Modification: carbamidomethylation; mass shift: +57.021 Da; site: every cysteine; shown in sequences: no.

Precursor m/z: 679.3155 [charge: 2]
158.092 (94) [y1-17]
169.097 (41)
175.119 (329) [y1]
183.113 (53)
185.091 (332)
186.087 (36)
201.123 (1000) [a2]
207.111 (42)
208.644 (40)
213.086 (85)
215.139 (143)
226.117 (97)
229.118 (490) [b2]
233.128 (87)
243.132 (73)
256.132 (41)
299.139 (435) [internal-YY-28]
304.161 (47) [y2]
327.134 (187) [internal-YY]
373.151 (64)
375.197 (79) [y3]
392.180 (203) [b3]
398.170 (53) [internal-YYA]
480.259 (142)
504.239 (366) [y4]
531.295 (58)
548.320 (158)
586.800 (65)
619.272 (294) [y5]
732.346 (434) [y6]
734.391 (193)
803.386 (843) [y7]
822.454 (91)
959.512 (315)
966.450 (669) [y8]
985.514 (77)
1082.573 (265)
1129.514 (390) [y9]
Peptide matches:
- DIYYALDEAER (prob. 0.99)
Calculated mass: 1356.6198 Da; Cleavages seen: 9 of 10; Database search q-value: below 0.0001; Protein match: DNA topoisomerase 4 subunit B (parE, Q9HUJ8); Taxon: Pseudomonas aeruginosa; Residues whose order the peaks leave open: D1-I2

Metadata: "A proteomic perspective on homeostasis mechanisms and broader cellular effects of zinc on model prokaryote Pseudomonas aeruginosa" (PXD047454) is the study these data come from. Organism of origin: Pseudomonas aeruginosa PAO1. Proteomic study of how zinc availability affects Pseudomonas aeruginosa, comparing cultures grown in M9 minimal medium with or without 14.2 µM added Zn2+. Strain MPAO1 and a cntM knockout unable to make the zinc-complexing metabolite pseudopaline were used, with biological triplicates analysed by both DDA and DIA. The sample: material: cells; medium: M9 minimal medium; time: 16 h (mid-log phase). The peptides come from proteins digested with trypsin. Instrument = Q Exactive.